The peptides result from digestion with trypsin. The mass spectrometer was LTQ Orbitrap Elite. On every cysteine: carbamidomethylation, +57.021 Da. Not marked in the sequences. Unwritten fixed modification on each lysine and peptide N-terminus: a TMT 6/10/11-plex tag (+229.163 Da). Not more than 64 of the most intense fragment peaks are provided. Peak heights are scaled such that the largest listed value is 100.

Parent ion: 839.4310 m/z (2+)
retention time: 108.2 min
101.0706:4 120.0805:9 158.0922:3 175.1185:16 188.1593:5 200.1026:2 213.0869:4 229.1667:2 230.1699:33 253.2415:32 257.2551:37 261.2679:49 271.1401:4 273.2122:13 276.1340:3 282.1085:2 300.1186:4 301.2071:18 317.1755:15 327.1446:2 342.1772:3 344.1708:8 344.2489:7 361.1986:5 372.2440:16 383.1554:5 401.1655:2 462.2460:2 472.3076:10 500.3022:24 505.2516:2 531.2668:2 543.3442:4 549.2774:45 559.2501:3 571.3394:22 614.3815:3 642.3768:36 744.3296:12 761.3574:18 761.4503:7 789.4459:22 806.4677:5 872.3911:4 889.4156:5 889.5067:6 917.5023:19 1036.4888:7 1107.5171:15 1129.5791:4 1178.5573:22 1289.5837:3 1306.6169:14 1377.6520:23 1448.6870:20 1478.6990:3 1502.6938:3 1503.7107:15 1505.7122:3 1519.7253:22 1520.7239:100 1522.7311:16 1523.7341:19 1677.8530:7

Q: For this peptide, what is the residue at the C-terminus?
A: Arginine, symbol R.

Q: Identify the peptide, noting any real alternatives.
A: AAQAAFQPDSTWR
Estimated probability: 99%

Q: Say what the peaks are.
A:
  549.2774 y4
  642.3768 b5
  230.1699 cleaved tag
  500.3022 b3
  1377.6520 y12
  789.4459 b6
  571.3394 b4
  1178.5573 y10
  917.5023 b7
  301.2071 b1
  761.3574 y6
  175.1185 y1
  372.2440 b2
  1107.5171 y9
  1306.6169 y11
  273.2122 a1
  744.3296 y6-NH3
  472.3076 a3
  120.0805 imm. F
  344.1708 y2-NH3
  761.4503 a6
  344.2489 a2
  1677.8530 precursor
  1036.4888 y8
  889.5067 a7
  889.4156 y7
  361.1986 y2
  213.0869 int PD
  872.3911 y7-NH3
  271.1401 int AQA
  543.3442 a4
  101.0706 imm. Q
  300.1186 int PDS
  1129.5791 b9
  276.1340 int FQ
  614.3815 a5
  1289.5837 y11-NH3
  158.0922 y1-NH3
  342.1772 int AQAA
  200.1026 int AQ
  282.1085 int PDS-H2O
  531.2668 y4-H2O
  462.2460 y3
  401.1655 int PDST

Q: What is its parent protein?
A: Omega-crystallin (MGAL_10B023521, A0A8B6GKQ4), residues 60 to 72; the same sequence is also encoded elsewhere (other genes: 1).

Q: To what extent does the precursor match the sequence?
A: The error is +0.1 ppm relative to the theoretical m/z of 839.4310.

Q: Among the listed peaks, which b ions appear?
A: b1, b2, b3, b4, b5, b6, b7 and b9.